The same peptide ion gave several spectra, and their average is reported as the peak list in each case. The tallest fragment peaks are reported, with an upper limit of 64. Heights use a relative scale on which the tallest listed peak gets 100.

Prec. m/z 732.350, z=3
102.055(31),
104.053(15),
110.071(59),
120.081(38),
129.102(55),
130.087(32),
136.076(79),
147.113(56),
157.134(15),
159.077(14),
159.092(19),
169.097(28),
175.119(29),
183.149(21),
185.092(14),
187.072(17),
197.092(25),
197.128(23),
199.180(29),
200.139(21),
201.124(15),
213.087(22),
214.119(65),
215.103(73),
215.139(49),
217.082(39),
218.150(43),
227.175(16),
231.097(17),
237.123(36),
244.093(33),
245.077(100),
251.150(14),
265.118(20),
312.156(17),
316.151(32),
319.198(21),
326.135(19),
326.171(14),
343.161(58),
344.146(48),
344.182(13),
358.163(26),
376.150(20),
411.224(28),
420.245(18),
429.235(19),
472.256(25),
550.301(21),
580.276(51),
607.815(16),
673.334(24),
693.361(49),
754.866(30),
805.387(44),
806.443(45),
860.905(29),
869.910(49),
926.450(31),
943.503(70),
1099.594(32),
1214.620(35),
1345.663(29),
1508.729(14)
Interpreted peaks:
- y1 +K, 147.11
- y2 +A, 218.15
- y3 +T, 319.20
- y4 +T, 420.25
- y5 +C[Carbamidomethyl], 580.28
- y6 +I, 693.36
- y7 +L, 806.44
- y8 +H, 943.50
- y8++, 472.26
- y10 +GV, 1099.59
- y10++, 550.30
- y11 +D, 1214.62
- y11++, 607.82
- y12 +M, 1345.66
- y12++, 673.33
- y13 +Y, 1508.73
- y13++, 754.87
- y14++ +T, 805.39
- y15++ +E, 869.91
- y16++ +I, 926.45
- b2 +VN[Deamidated], 215.10
- b3 +E, 344.15
- y1-H2O, 129.10
- y1-NH3, 130.09
- y2-H2O, 200.14
- y2-NH3, 201.12
- y15-H2O++, 860.91
- b2-H2O, 197.09
- b3-H2O, 326.14
- a3, 316.15
- int LI-CO, 199.18
- int ET-H2O, 213.09
- int N[Deamidated]E-CO, 217.08
- int LI, 227.18
- int ET, 231.10
- int TY-CO, 237.12
- int N[Deamidated]E, 245.08
- int HL, 251.15
- int TY, 265.12
- int IET-H2O, 326.17
- int IET, 344.18
- int N[Deamidated]EI, 358.16
- imm. E, 102.06
- imm. M, 104.05
- imm. H, 110.07
- imm. Y, 136.08
Assignment: VN[Deamidated]EIETYMDGVHLIC[Carbamidomethyl]TTAK
How sure: 0.99
Lower-ranked matches: nothing close
PTMs: deamidation on N2 and carbamidomethylation on C15 | Monoisotopic mass: 2194.0286 Da | Intensity explained: 76% | Taxon: Escherichia coli

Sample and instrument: Biological source: Escherichia coli. Acquired with HCD fragmentation.